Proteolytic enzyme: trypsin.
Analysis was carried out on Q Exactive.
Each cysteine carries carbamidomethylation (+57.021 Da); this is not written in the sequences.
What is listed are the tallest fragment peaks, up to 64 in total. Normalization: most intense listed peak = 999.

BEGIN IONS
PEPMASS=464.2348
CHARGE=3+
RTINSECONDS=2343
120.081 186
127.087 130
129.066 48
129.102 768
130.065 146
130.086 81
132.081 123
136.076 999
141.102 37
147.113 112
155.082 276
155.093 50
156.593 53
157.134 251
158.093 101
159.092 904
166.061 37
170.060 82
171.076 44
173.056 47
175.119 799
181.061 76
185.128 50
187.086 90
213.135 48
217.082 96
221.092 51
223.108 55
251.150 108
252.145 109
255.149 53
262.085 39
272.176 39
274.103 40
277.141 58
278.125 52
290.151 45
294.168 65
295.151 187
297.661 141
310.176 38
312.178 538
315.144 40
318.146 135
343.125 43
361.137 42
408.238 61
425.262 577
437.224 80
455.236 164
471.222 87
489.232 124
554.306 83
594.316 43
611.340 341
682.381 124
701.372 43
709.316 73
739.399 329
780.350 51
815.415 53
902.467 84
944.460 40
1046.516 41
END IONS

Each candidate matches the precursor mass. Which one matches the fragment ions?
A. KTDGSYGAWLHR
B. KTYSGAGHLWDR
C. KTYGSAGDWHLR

KTDGSYGAWLHR, candidate A.

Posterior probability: 99%
Matched peaks:
129.066  int GA
136.076  imm Y
156.593  y2^2+
158.093  y1-NH3
159.092  imm W
173.056  int DG
175.119  y1
213.135  y3^2+
217.082  int TD
221.092  int YG
251.150  int LH
274.103  int TDG
294.168  y2-H2O
295.151  y2-NH3
297.661  y4-NH3^2+
312.178  y2
315.144  int GAW
361.137  int TDGS
408.238  y3-NH3
425.262  y3
471.222  b5-H2O
489.232  b5
594.316  y4-NH3
611.340  y4
682.381  y5
709.316  b7
739.399  y6
780.350  b8
902.467  y7
1046.516  y9